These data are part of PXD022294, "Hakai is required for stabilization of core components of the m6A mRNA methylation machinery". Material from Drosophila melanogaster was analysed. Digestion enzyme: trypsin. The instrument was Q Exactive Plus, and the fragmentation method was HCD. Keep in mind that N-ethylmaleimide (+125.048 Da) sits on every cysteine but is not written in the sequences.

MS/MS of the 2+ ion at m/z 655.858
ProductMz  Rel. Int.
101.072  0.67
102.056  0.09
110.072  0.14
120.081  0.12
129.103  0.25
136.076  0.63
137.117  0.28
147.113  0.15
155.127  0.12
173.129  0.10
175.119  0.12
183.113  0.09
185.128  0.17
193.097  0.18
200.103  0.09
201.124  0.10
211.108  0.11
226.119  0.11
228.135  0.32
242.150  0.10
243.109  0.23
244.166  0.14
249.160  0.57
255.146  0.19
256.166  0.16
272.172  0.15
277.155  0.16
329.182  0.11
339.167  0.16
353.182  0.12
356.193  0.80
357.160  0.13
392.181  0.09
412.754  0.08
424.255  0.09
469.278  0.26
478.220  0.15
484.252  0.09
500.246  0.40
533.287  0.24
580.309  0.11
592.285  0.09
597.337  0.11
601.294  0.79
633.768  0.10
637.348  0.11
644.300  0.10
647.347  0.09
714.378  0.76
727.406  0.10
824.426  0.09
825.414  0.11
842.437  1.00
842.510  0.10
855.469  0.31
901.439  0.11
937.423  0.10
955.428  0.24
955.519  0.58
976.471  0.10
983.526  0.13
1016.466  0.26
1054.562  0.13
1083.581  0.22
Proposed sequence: LNQLQLTGNGSR[+10.0083]
Confidence: high, 99%
Chemical formula: C47[13C]6H93N15[15N]4O19; Monoisotopic mass: 1309.6978 Da; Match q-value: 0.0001; Protein: HLH106 (SREBP, Q24146); Residues: 631-642; Taxon: Drosophila melanogaster; Measured neutral mass: 1309.701 Da
Marked peaks: immonium Q at 101.072, y1 at 185.128, b2-NH3 at 211.108, b2 at 228.135, QL internal at 242.150, NQ internal at 243.109, y3 at 329.182, b3-NH3 at 339.167, b3 at 356.193, b4 at 469.278, NQLQ internal at 484.252, y5 at 500.246, y10-H2O 2+ at 533.287, b5-NH3 at 580.309, b5 at 597.337, y6 at 601.294, precursor-NH3 2+ at 647.347, y7 at 714.378, y8-H2O at 824.426, y8-NH3 at 825.414, y8 at 842.437, y9 at 955.519, y10 at 1083.581